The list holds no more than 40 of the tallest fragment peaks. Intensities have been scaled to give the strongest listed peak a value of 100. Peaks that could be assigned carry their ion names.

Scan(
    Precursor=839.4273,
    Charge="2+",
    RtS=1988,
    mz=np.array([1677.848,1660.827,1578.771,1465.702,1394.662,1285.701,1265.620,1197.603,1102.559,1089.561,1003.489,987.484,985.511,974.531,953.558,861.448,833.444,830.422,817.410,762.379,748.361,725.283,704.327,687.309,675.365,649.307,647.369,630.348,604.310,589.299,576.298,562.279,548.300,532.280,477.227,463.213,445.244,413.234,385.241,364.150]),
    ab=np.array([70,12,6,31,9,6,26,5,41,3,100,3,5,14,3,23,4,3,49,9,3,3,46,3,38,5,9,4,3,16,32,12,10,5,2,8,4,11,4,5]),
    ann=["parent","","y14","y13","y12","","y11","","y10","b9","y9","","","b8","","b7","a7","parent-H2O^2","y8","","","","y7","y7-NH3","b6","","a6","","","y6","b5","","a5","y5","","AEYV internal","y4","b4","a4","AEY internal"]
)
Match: VIAEYVWIDGSNGVR
Assignment confidence: secure, 99%
Modified residues: none
Elemental formula: C76H116N20O23
Backbone bonds with an ion: 11 of 14
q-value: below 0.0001
Measured neutral mass: 1676.840 Da
Order not shown by the fragments: N12-R15

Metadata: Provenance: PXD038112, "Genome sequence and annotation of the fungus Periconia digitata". The specimen is from Periconia digitata. Recorded for this sample: strain: Y3 (CNCM I-4278); material: mycelium. enzyme=trypsin. Instrument = timsTOF Pro.